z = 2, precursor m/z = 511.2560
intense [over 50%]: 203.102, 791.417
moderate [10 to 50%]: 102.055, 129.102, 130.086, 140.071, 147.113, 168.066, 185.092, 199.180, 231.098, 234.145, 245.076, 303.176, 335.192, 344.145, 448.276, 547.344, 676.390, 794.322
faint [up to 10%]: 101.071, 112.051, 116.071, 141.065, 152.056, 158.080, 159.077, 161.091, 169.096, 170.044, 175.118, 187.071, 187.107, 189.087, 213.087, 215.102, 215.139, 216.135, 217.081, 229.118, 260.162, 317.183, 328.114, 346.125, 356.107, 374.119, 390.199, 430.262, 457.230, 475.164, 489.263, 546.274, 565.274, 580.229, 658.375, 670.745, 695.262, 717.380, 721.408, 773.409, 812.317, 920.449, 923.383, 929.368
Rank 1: TEDEVLTSK (0.99)
Modified residues: none | Theoretical neutral mass: 1020.4975 Da | Cleavages seen: 8 of 8 | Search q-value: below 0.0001 | Protein: Telomerase RNA component interacting RNase (TRIR, Q9BQ61) | Residues: 138-146 | Observed mass: 1020.497 Da
What each peak is: [(102.055, "immonium E"), (129.102, "y1-H2O+"), (130.086, "y1-NH3+"), (147.113, "y1+"), (161.091, "int TS-CO"), (189.087, "int TS"), (203.102, "a2+"), (213.087, "b2-H2O+"), (215.139, "int LT"), (216.135, "y2-H2O+"), (217.081, "int ED-CO"), (229.118, "int EV"), (231.098, "b2+"), (234.145, "y2+"), (245.076, "int ED"), (317.183, "y3-H2O+"), (328.114, "b3-H2O+"), (335.192, "y3+"), (344.145, "int DEV"), (346.125, "b3+"), (356.107, "int EDE-H2O"), (374.119, "int EDE"), (430.262, "y4-H2O+"), (448.276, "y4+"), (457.230, "int DEVL"), (475.164, "b4+"), (547.344, "y5+"), (658.375, "y6-H2O+"), (676.390, "y6+"), (773.409, "y7-H2O+"), (791.417, "y7+"), (920.449, "y8+")]

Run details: The origin of the sample is Homo sapiens. Recorded for this sample: strain: HEK293T; material: whole-cell lysate; extract: none (whole-cell digest); pool: Control-PEROXO and HA-PEROXO cells combined, high pH fractionated. Enzyme used for proteolysis: trypsin. These spectra were measured on Q Exactive HF-X.